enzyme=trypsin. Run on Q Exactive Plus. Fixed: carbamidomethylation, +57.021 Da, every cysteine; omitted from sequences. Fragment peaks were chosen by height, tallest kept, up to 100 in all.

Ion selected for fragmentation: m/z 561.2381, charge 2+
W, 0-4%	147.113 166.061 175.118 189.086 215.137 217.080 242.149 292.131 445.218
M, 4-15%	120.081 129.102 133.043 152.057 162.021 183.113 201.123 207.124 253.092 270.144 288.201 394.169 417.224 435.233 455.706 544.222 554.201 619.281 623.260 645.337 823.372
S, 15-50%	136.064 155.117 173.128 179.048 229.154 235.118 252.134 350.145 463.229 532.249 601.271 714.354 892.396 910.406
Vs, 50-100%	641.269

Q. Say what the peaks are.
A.
y1 +C 179.05
y2 +L 292.13
y4 +HD 544.22
y5 +P 641.27
b2 +IS 201.12
y5-H2O 623.26
y7-H3PO4 823.37
y8-H3PO4 910.41
y8-H3PO4++ 455.71
b2-H2O 183.11
b3-H3PO4 270.14
a2 173.13
int PH-CO 207.12
int PH 235.12
int HD 253.09
int PHD 350.15
int IPHD 463.23
imm. C(cam) 133.04

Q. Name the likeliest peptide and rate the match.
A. ISS[Phospho]IPHDLC (0.95)

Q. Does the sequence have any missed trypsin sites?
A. No missed sites.

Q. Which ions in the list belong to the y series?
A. y1, y2, y4 and y5.

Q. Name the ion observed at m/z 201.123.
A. Peak m/z 201.123 -> b2: the first 2 residues (IS), charge 1+.